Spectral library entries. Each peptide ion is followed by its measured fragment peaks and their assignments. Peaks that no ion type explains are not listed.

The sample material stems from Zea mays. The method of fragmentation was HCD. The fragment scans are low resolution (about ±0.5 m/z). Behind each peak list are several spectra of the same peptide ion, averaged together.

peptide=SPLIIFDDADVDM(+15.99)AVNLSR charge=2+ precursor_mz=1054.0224
- {157.11, 15} (a2 or y1-H2O)
- {185.14, 22} (b2)
- {262.19, 12} (y2)
- {280.20, 19} (b3-H2O)
- {298.23, 100} (b3)
- {383.35, 33} (a4)
- {393.31, 11} (b4-H2O)
- {411.33, 63} (b4)
- {412.32, 16} (b4 iso1)
- {489.40, 21} (y4)
- {496.46, 11} (a5)
- {524.45, 25} (b5)
- {525.41, 9} (b5 iso1)
- {588.45, 17} (y5)
- {659.47, 11} (y6)
- {806.50, 16} (y7)
- {921.54, 12} (y8)
- {1020.61, 12} (y9)
- {1135.64, 10} (y10)
- {1206.65, 11} (y11)
- {1321.67, 14} (y12)
- {1436.76, 18} (y13)
- {1437.74, 17} (y13 iso1)
- {1519.84, 37} (b14)
- {1520.81, 32} (b14 iso1)
- {1583.84, 32} (y14)
- {1584.82, 32} (y14 iso1)
- {1696.87, 19} (y15)
- {1697.90, 21} (y15 iso1)
Estimated probability: 0.99